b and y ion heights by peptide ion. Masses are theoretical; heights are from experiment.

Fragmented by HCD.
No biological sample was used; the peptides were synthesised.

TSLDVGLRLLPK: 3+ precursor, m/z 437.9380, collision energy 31
	[147.113:0.11] (y1)
	[189.087:0.33] (b2)
	[244.166:1.00] (y2)
	[357.250:0.04] (y3)
	[398.774:0.11] (y7^2)
	[417.198:0.02] (b4)
	[421.740:0.02] (b8^2)
	[448.308:0.54] (y8^2)
	[505.821:0.61] (y9^2)
	[562.364:0.62] (y10^2)
	[605.880:0.44] (y11^2)
	[626.435:0.04] (y5)
	[796.540:0.34] (y7)
	[895.609:0.15] (y8)
	[1010.636:0.20] (y9)

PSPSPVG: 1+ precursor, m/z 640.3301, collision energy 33
	[185.092:0.26] (b2)
	[272.160:1.00] (y3)
	[282.145:0.06] (b3)
	[359.193:0.13] (y4)
	[369.177:0.33] (b4)
	[456.245:0.53] (y5)
	[466.230:0.04] (b5)
	[543.277:0.15] (y6)
	[565.298:0.04] (b6)

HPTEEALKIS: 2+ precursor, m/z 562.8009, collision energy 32
	[110.071:0.47] (immonium H)
	[219.134:0.24] (y2)
	[235.119:0.90] (b2)
	[336.167:0.01] (b3)
	[347.229:0.16] (y3)
	[453.738:0.03] (b8^2)
	[460.313:0.02] (y4)
	[465.209:0.02] (b4)
	[494.271:0.14] (y9^2)
	[510.280:0.26] (b9^2)
	[531.350:0.02] (y5)
	[594.252:0.08] (b5)
	[660.393:0.02] (y6)
	[665.289:0.39] (b6)
	[778.373:1.00] (b7)
	[789.435:0.04] (y7)
	[890.483:0.06] (y8)
	[906.468:0.23] (b8)
	[987.536:0.11] (y9)

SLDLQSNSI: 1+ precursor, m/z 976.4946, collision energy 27
	[201.123:0.28] (b2)
	[219.134:0.05] (y2)
	[316.150:1.00] (b3)
	[333.177:0.04] (y3)
	[420.209:0.07] (y4)
	[429.234:0.46] (b4)
	[548.267:0.26] (y5)
	[557.293:0.37] (b5)
	[644.325:0.32] (b6)
	[661.352:0.07] (y6)
	[758.368:0.12] (b7)
	[845.400:0.22] (b8)

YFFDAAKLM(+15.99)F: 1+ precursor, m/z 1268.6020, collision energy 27
	[311.139:0.08] (b2)
	[313.122:0.04] (y2)
	[426.206:0.04] (y3)
	[458.207:0.03] (b3)
	[554.301:0.43] (y4)
	[573.234:0.11] (b4)
	[625.338:0.22] (y5)
	[644.271:0.19] (b5)
	[696.375:0.17] (y6)
	[715.309:0.36] (b6)
	[811.402:0.07] (y7)
	[843.404:0.19] (b7)
	[956.488:1.00] (b8)
	[958.470:0.08] (y8)
	[1103.523:0.32] (b9)
	[1105.539:0.02] (y9)

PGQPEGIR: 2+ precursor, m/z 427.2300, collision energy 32
	[155.081:0.12] (b2)
	[175.119:0.27] (y1)
	[283.140:0.24] (b3)
	[286.164:0.02] (y5^2)
	[288.203:0.03] (y2)
	[345.224:0.19] (y3)
	[474.267:0.09] (y4)
	[571.320:1.00] (y5)
	[699.378:0.10] (y6)
	[756.400:0.56] (y7)

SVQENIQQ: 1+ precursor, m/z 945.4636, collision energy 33
	[147.076:0.13] (y1)
	[187.108:0.45] (b2)
	[275.135:0.62] (y2)
	[315.166:1.00] (b3)
	[388.219:0.13] (y3)
	[444.209:0.63] (b4)
	[558.252:0.73] (b5)
	[671.336:0.88] (b6)

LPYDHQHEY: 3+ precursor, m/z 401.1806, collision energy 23
	[182.081:0.02] (y1)
	[357.154:0.01] (y5^2)
	[446.209:0.01] (b7^2)
	[448.183:0.01] (y3)
	[496.199:0.10] (y7^2)
	[510.730:0.01] (b8^2)
	[544.725:1.00] (y8^2)
	[576.241:0.01] (y4)
	[713.300:0.01] (y5)
	[828.327:0.03] (y6)
	[991.390:0.02] (y7)

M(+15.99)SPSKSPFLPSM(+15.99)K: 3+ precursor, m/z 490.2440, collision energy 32
	[147.113:0.04] (y1)
	[235.075:0.26] (b2)
	[239.620:0.23] (y4^2)
	[294.148:0.10] (y2)
	[296.162:0.02] (y5^2)
	[332.127:0.04] (b3)
	[366.173:0.08] (b7^2)
	[381.180:0.12] (y3)
	[418.223:0.07] (y7^2)
	[419.159:0.01] (b4)
	[439.707:0.01] (b8^2)
	[478.233:1.00] (y4)
	[496.250:0.02] (b9^2)
	[525.786:0.02] (y9^2)
	[547.254:0.02] (b5)
	[569.302:0.02] (y10^2)
	[591.317:0.16] (y5)
	[617.829:0.10] (y11^2)
	[634.286:0.06] (b6)
	[661.345:0.03] (y12^2)
	[738.385:0.04] (y6)
	[835.438:0.10] (y7)
	[878.408:0.10] (b8)
	[922.470:0.06] (y8)
	[1137.597:0.02] (y10)

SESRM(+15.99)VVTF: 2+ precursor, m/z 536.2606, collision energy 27
	[166.086:0.35] (y1)
	[217.082:0.09] (b2)
	[267.134:0.76] (y2)
	[304.129:0.02] (b5^2)
	[353.663:0.16] (b6^2)
	[366.202:0.02] (y3)
	[403.197:0.08] (b7^2)
	[453.721:0.29] (b8^2)
	[460.215:0.01] (b4)
	[607.250:0.05] (b5)
	[706.319:0.33] (b6)
	[805.387:1.00] (b7)
	[855.439:0.09] (y7)
	[906.435:0.28] (b8)

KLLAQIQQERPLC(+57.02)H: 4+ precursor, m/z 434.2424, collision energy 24
	[156.077:0.49] (y1)
	[242.186:0.04] (b2)
	[277.687:0.14] (b5^2)
	[316.107:0.08] (y2)
	[334.229:0.03] (b6^2)
	[341.676:0.06] (y5^2)
	[355.270:0.23] (b3)
	[356.507:0.05] (y8^3)
	[394.201:0.14] (y9^3)
	[406.198:0.18] (y6^2)
	[426.307:0.39] (b4)
	[436.887:0.01] (y10^3)
	[460.566:0.03] (y11^3)
	[470.227:0.89] (y7^2)
	[498.261:0.01] (y12^3)
	[526.244:0.61] (y4)
	[534.256:1.00] (y8^2)
	[554.366:0.72] (b5)
	[590.798:0.65] (y9^2)
	[654.828:0.03] (y10^2)
	[667.450:0.18] (b6)
	[682.345:0.04] (y5)
	[690.346:0.01] (y11^2)
	[811.388:0.04] (y6)
	[939.447:0.04] (y7)

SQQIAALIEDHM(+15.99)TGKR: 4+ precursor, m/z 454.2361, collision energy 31
	[175.119:0.30] (y1)
	[216.098:0.40] (b2)
	[303.214:0.02] (y2)
	[344.156:0.35] (b3)
	[360.235:0.10] (y3)
	[368.182:0.08] (y9^3)
	[373.192:0.41] (y6^2)
	[405.877:0.02] (y10^3)
	[430.706:0.25] (y7^2)
	[457.241:0.22] (b4)
	[461.283:0.22] (y4)
	[495.227:0.68] (y8^2)
	[528.278:0.23] (b5)
	[551.769:1.00] (y9^2)
	[576.302:0.23] (y15^3)
	[599.315:0.30] (b6)
	[608.318:0.58] (y5)
	[643.830:0.31] (y11^2)
	[679.348:0.32] (y12^2)
	[712.399:0.06] (b7)
	[745.377:0.13] (y6)
	[860.404:0.12] (y7)
	[989.447:0.16] (y8)
	[1102.531:0.04] (y9)

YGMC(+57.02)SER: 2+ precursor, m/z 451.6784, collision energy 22
	[175.119:0.05] (y1)
	[221.092:0.40] (b2)
	[276.116:0.01] (y4^2)
	[304.162:0.04] (y2)
	[341.636:0.34] (y5^2)
	[352.133:0.07] (b3)
	[370.147:0.04] (y6^2)
	[391.194:0.22] (y3)
	[512.163:0.04] (b4)
	[551.224:0.68] (y4)
	[682.265:0.53] (y5)
	[739.286:1.00] (y6)

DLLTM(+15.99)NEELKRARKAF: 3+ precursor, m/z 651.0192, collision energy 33
	[166.086:0.06] (y1)
	[183.113:0.06] (y3^2)
	[229.118:0.66] (b2)
	[342.202:0.09] (b3)
	[365.218:0.01] (y3)
	[443.250:0.02] (b4)
	[495.322:0.07] (y8^2)
	[559.843:0.10] (y9^2)
	[592.357:0.02] (y5)
	[624.365:0.10] (y10^2)
	[681.386:0.43] (y11^2)
	[754.904:0.40] (y12^2)
	[805.428:1.00] (y13^2)
	[861.970:0.45] (y14^2)